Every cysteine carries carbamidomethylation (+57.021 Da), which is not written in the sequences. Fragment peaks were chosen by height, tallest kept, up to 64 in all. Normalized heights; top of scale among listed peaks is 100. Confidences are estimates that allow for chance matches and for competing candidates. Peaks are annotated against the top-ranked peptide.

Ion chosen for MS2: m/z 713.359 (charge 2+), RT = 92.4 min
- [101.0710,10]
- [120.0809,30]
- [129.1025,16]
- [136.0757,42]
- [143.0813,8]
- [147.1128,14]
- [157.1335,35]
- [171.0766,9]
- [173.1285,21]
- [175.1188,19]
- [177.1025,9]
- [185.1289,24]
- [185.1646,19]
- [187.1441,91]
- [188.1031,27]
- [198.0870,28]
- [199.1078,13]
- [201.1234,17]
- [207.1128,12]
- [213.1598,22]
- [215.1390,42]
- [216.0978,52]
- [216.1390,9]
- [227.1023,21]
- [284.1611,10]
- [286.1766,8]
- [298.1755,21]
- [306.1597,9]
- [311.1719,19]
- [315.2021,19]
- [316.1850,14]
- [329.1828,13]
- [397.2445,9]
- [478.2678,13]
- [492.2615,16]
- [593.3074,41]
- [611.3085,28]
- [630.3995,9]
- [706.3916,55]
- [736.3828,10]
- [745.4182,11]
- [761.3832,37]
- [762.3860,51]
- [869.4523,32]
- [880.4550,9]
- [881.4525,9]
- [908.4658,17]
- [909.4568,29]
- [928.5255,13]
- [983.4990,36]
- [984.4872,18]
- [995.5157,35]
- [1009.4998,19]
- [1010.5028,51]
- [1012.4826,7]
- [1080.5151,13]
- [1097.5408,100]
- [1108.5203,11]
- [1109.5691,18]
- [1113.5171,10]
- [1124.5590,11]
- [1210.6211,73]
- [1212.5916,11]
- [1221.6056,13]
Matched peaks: 175.12 -> y(1) +R; 306.16 -> y(2) +M; 492.26 -> y(4) +SV; 593.31 -> y(5) +T; 706.39 -> y(6) +I; 869.45 -> y(7) +Y; 983.50 -> y(8) +N; 1097.54 -> y(9) +N; 1210.62 -> y(10) +I; 216.10 -> b(2) +NT; 329.18 -> b(3) +I; 1080.52 -> y(9)-NH3; 198.09 -> b(2)-H2O; 311.17 -> b(3)-H2O; 188.10 -> a(2); 136.08 -> immonium Y
Best hit: NTINNYITSVMR, probability 0.99
Modified residues: none | Molecular formula: C60H100N18O20S | Calculated mass: 1424.7082 Da | Intensity explained: 38% | Bond coverage: 9 of 11 | Precursor neutral mass: 1424.703 Da | Order taken from the database: N1-T2, S9-V10
Likely also present: TITVTFPADYPAK (2+), giving 147.11 -> y(1); 215.14 -> b(2); 315.20 -> y(3); 316.19 -> b(3); 478.27 -> y(4); 761.38 -> y(7); 1009.50 -> y(9)

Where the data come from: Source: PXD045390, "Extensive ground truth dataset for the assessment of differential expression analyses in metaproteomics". Proteins were cut into peptides with trypsin. Recorded with HCD fragmentation (instrument: Orbitrap Exploris 480).